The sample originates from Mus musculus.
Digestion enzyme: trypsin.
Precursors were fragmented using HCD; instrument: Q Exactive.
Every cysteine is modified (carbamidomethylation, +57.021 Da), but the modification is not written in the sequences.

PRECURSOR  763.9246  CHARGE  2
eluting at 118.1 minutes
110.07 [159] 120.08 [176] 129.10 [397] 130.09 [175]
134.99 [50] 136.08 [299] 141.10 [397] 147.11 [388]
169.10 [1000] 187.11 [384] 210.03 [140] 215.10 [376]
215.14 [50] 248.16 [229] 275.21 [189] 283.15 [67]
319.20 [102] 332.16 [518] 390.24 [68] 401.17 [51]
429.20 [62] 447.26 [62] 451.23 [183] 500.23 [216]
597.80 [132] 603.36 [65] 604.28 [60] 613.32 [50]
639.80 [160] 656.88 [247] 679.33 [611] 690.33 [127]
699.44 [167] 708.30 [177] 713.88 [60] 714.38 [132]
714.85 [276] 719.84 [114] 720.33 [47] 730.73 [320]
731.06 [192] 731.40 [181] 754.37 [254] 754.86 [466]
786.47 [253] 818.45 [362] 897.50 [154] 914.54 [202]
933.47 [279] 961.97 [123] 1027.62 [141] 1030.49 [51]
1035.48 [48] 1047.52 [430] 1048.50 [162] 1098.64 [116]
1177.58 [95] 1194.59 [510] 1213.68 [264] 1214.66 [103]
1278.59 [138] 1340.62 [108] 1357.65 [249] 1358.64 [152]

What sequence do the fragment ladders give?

The neutral mass of the precursor (m/z 763.9246, 2+) is 1525.835 Da.

The y series goes from the C-terminus, and its starting value is water plus a proton (19.018):
y1 147.11: +128.09 = K
y2 275.21: +128.10 = K
y3 390.24: +115.03 = D
y(n) 699.44: +309.20 = residues not identified by this step
y(n) 786.47: +87.03 = S
y(n) 914.54: +128.07 = Q
y(n) 1027.62: +113.08 = L/I
y(n) 1098.64: +71.02 = A
y(n) 1213.68: +115.04 = D
End of the y ladder to MH+: 313.16 = residues not identified by this step

b ions, from the N-terminus, starting at a proton (1.007):
b2 215.10: +214.09 = perhaps D + V (order unknown)
b4 429.20: +214.10 = perhaps D + V (order unknown)
b5 500.23: +71.03 = A
b6 613.32: +113.09 = L/I

b 215.10 plus y 1213.68 differs from the neutral mass plus two protons by 99.07 = V

What the steps support is [214.09]VDALQS[309.20]DKK; they leave the rest open. L stands for leucine or isoleucine, which have the same mass.

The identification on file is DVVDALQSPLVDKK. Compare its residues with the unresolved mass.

DV accounts for the 214.09 gap (calc. 214.095).
PLV accounts for the 309.20 gap (calc. 309.205).
The peptide's calculated mass is 1525.835 Da.

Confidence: 99%
Peak annotations:
m/z 129.10: y1-18
m/z 130.09: y1-17
m/z 147.11: y1
m/z 187.11: a2
m/z 215.10: b2
m/z 275.21: y2
m/z 390.24: y3
m/z 429.20: b4
m/z 500.23: b5
m/z 613.32: b6
m/z 656.88: y12^2
m/z 699.44: y6
m/z 786.47: y7
m/z 897.50: y8-17
m/z 914.54: y8
m/z 1027.62: y9
m/z 1098.64: y10
m/z 1213.68: y11